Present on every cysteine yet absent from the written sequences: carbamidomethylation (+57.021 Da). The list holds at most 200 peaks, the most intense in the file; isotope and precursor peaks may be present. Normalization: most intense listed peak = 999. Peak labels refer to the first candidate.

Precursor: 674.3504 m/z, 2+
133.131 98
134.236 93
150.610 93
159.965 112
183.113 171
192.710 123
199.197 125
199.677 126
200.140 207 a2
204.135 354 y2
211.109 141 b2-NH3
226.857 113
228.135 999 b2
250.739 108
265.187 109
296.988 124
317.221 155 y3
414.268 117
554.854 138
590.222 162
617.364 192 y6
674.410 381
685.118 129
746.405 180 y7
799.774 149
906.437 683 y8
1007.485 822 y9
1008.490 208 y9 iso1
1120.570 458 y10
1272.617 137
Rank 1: LNLTCESNVLGK [confident, 99%]
Modifications: only the fixed ones
Formula: C56H98N16O20S
Calculated mass: 1346.6864 Da
Backbone bonds with an ion: 7 of 11
Source protein: Elongation factor Tu, putative (PBANKA_1361100, A0A509AYH5)
Location: 1193-1204
Species: Plasmodium berghei
Precursor neutral mass: 1346.686 Da
Order not fixed by the main ion series: L1-N2, S7-V9, G11-K12

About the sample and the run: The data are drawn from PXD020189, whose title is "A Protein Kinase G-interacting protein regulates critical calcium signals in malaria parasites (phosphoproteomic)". The specimen is from Plasmodium berghei ANKA. Digestion enzyme: trypsin. Measured on Orbitrap Fusion Lumos.